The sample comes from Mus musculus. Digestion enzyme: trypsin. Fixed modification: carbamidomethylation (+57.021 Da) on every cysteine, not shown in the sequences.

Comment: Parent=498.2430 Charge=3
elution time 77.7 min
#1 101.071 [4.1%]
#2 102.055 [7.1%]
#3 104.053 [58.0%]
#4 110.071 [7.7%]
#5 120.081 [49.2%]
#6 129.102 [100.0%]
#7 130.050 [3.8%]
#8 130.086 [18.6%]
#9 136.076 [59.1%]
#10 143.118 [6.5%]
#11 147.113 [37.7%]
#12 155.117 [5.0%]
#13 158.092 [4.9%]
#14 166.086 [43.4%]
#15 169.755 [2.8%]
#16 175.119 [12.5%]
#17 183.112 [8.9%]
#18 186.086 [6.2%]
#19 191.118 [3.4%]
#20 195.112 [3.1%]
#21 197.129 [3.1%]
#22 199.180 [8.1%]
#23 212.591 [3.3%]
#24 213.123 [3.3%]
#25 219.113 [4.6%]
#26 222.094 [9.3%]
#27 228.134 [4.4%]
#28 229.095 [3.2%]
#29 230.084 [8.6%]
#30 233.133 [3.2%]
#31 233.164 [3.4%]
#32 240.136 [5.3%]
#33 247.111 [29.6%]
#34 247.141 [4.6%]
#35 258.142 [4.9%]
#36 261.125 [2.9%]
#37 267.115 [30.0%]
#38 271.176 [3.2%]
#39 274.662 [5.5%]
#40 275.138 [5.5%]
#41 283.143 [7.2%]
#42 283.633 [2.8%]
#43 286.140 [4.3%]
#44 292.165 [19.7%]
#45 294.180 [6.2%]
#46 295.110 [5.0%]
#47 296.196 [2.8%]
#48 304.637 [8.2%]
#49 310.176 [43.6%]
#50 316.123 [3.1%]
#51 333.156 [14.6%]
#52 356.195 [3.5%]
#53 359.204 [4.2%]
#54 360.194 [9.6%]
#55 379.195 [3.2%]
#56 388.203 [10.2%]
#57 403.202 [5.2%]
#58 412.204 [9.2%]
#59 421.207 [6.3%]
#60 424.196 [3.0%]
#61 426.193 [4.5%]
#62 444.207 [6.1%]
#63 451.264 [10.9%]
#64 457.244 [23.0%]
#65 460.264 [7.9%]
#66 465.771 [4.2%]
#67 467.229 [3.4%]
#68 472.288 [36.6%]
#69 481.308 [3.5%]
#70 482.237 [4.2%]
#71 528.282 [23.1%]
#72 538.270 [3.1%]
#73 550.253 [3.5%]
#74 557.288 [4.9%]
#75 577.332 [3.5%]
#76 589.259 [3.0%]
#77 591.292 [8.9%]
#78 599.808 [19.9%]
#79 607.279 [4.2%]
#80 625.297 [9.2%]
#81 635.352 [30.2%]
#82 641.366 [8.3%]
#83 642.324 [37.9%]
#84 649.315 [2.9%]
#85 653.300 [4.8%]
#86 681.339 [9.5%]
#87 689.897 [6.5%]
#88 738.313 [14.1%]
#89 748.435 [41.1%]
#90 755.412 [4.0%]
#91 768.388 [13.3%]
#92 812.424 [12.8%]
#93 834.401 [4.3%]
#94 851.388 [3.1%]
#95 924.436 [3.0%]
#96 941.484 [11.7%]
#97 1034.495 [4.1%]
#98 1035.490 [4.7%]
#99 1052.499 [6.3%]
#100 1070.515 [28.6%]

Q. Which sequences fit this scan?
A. MYKEEGLNAFYK
Probability: 0.99

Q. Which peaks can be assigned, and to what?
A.
| m/z | ion |
|---|---|
| 102.055 | immonium E |
| 104.053 | immonium M |
| 120.081 | immonium F |
| 129.102 | y1-H2O |
| 130.086 | y1-NH3 |
| 136.076 | immonium Y |
| 147.113 | y1 |
| 158.092 | int(NA-CO) |
| 186.086 | int(NA) |
| 191.118 | int(AF-CO) |
| 219.113 | int(AF) |
| 228.134 | int(LN) |
| 267.115 | a2 |
| 292.165 | y2-H2O |
| 295.110 | b2 |
| 310.176 | y2 |
| 333.156 | int(NAF) |
| 356.195 | int(GLNA) |
| 421.207 | int(YKE) |
| 444.207 | int(KEEG) |
| 457.244 | y3 |
| 528.282 | y4 |
| 550.253 | int(YKEE) |
| 591.292 | y10-NH3++ |
| 599.808 | y10++ |
| 625.297 | y5-NH3 |
| 642.324 | y5 |
| 681.339 | y11++ |
| 738.313 | b6 |
| 755.412 | y6 |
| 812.424 | y7 |
| 1052.499 | y9-H2O |
| 1070.515 | y9 |

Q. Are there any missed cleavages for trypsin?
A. Missed sites: 1, after K3.

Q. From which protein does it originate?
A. Solute carrier family 25 member 3 (Slc25a3, Q8VEM8), residues 202 to 213.

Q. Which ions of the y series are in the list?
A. y1, y2, y3, y4, y5, y6, y7, y9, y10 and y11.

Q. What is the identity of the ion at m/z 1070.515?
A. m/z 1070.515 is due to y9, that is, the last 9 residues (EEGLNAFYK), charge 1+.